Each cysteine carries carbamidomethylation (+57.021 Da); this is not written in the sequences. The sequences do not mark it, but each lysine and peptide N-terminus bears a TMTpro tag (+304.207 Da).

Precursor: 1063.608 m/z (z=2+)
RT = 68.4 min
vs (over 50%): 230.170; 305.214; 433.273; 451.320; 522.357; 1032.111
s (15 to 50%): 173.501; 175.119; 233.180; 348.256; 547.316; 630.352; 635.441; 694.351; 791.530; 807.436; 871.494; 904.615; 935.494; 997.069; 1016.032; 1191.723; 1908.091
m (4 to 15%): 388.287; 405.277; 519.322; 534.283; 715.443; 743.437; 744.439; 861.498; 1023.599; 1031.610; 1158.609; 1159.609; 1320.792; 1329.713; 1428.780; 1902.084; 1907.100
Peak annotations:
y1: 451.320
y2: 522.357
y3: 635.441
y5: 791.530
y6: 904.615
y9: 1191.723
b1: 433.273
b2: 547.316
b3: 694.351
b4: 807.436
b5: 935.494
b3-CH4SO: 630.352
b4-CH4SO: 743.437
b5-CH4SO: 871.494
b8-CH4SO: 1158.609
a1: 405.277
a2: 519.322
precursor-CH4SO²⁺: 1031.610
cleaved tag: 305.214
b8-CH4SO M+1: 1159.609
Candidates, best first:
1. QNM(ox)LQGTEIGVLAK, probability 99%
PTMs: oxidation on M3 | Elemental formula: C80[13C]14H162N20[15N]4O28S | Calculated monoisotopic mass: 2125.2062 Da | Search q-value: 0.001 | Protein: GTP:AMP phosphotransferase AK3, mitochondrial (Ak3, A0A8I6G902) | Position in protein: 44-57

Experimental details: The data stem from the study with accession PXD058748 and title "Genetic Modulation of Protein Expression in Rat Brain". Sample from Rattus norvegicus. The digest was prepared with trypsin. Mass spectrometer: Orbitrap Fusion. Fragmentation method: HCD.